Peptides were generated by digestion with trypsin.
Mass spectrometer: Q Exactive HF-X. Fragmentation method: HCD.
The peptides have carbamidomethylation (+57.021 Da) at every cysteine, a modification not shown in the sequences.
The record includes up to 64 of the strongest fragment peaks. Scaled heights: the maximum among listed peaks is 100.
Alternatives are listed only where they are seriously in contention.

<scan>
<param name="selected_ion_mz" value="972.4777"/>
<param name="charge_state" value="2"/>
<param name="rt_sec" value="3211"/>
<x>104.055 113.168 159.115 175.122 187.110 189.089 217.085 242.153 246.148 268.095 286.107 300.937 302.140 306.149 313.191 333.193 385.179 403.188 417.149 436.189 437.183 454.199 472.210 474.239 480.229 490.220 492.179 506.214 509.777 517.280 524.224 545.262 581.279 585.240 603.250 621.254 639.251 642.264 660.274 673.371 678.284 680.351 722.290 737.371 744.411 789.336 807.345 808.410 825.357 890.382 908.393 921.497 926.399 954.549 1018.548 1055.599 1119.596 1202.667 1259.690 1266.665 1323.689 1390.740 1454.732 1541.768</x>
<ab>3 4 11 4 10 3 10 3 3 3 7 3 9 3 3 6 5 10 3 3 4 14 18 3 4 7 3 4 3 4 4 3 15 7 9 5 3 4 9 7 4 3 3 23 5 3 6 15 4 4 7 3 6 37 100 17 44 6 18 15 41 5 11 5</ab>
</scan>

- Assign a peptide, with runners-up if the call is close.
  {"SVDTSMGFTPLAGVTM(+15.99)GTR": "confident"}

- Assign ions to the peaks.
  {"Imm-M": 104.055, "a2": 159.115, "y1": 175.122, "b2": 187.110, "int TS": 189.089, "int DT": 217.085, "int LAG": 242.153, "b3": 302.140, "int GFT": 306.149, "y3": 333.193, "b4-H2O": 385.179, "b4": 403.188, "b5-H2O": 472.210, "y4": 480.229, "b5": 490.220, "y10++": 509.777, "y5-CH4SO": 517.280, "y5": 581.279, "b6-H2O": 603.250, "b7-H2O": 660.274, "y7-CH4SO": 673.371, "b7": 678.284, "y6": 680.351, "y7": 737.371, "y8-CH4SO": 744.411, "b8-H2O": 807.345, "y8": 808.410, "b8": 825.357, "b9-H2O": 908.393, "y9": 921.497, "b9": 926.399, "y10-CH4SO": 954.549, "y10": 1018.548, "y11-CH4SO": 1055.599, "y11": 1119.596, "y12-CH4SO": 1202.667, "y13-CH4SO": 1259.690, "y12": 1266.665, "y13": 1323.689, "y14-CH4SO": 1390.740, "y14": 1454.732, "y15": 1541.768}

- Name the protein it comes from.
  Acetate kinase (ackA, A0A2R8A1N6, Carnobacterium divergens), residues 222 to 240; the same sequence is also encoded elsewhere (other genes: 1).